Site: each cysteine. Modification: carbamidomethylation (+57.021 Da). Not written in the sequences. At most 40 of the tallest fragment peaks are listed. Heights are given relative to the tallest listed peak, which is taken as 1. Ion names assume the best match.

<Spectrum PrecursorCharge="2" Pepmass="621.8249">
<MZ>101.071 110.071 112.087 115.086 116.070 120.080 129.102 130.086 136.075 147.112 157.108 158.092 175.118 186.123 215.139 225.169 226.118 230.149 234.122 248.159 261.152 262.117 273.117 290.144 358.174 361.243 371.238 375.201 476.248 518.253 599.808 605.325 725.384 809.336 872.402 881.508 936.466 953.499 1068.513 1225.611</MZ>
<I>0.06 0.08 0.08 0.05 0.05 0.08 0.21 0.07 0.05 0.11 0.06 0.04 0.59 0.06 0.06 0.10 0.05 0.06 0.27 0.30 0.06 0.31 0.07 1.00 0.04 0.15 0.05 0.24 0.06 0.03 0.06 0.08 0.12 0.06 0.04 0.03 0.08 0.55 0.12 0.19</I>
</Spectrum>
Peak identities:
175.118: y1
290.144: y2
518.253: y4
872.402: y7
371.238: b3
725.384: b6
953.499: b8
1068.513: b9
157.108: y1-H2O
158.092: y1-NH3
273.117: y2-NH3
936.466: b8-NH3
215.139: int LT
226.118: int PQ
101.071: imm. Q
112.087: imm. R-NH3
Likeliest peptide: RLTPQEIDDR
ID confidence: very likely
Formula: C51H87N17O19 | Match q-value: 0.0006 | Source protein: Proteasome core particle subunit alpha 2 (DASC09_019060, A0AAV5QIS3) | Location: 250-259 | Neutral mass: 1241.635 Da | Residues the ladder does not order: R1-T3, P4-E6, I7-D8

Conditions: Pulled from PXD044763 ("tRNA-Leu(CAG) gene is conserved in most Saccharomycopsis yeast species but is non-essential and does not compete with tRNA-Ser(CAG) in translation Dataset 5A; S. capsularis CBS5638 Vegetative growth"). Sample origin: Saccharomycopsis capsularis. Recorded for this sample: strain: CBS5638; material: cells; time: 3 days (vegetative growth); medium: YPD agar. Proteins were cut into peptides with trypsin. Source instrument: Q Exactive. Charge deconvolution was applied to those fragments whose charge was readable.